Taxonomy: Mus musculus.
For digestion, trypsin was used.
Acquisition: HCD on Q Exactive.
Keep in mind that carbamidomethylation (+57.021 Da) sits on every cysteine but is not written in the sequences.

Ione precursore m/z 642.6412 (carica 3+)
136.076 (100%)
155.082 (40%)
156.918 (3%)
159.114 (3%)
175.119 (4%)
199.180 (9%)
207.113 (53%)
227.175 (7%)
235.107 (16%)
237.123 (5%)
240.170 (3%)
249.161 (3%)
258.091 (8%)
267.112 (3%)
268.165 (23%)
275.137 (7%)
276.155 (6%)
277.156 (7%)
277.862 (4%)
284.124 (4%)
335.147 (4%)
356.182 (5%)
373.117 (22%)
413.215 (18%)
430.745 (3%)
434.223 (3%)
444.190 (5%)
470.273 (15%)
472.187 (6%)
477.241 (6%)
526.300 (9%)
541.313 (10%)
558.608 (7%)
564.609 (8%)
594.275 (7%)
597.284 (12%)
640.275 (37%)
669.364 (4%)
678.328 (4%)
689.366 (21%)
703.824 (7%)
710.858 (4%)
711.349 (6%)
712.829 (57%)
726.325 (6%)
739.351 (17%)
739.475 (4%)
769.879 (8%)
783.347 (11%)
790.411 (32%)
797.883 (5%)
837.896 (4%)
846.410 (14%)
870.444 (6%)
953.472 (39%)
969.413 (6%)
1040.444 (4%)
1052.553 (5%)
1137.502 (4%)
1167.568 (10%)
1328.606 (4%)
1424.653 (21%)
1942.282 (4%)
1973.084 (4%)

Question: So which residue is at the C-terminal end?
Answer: Lysine, i.e. K.

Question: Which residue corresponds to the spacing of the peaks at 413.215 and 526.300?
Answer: The separation is 113.085, consistent with leucine or isoleucine (L/I) at residue mass 113.084.

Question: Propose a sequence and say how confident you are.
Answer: YAPGLPCDVYTYLHEK
Probability: 99%

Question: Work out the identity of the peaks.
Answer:
ion	m/z
y2	276.155
y3	413.215
y3²⁺	207.113
y4	526.300
y5	689.366
y6	790.411
y7	953.472
y7²⁺	477.241
y8	1052.553
y9	1167.568
y11	1424.653
y11²⁺	712.829
y13²⁺	797.883
y14²⁺	846.410
y14³⁺	564.609
b2	235.107
y11-H2O²⁺	703.824
y14-NH3²⁺	837.896
int(PG)	155.082
int(YL-CO)	249.161
int(PC)	258.091
int(PGL)	268.165
int(YL)	277.156
int(PCD)	373.117
int(PCDV)	472.187
int(PGLPCD)	640.275
Imm-Y	136.076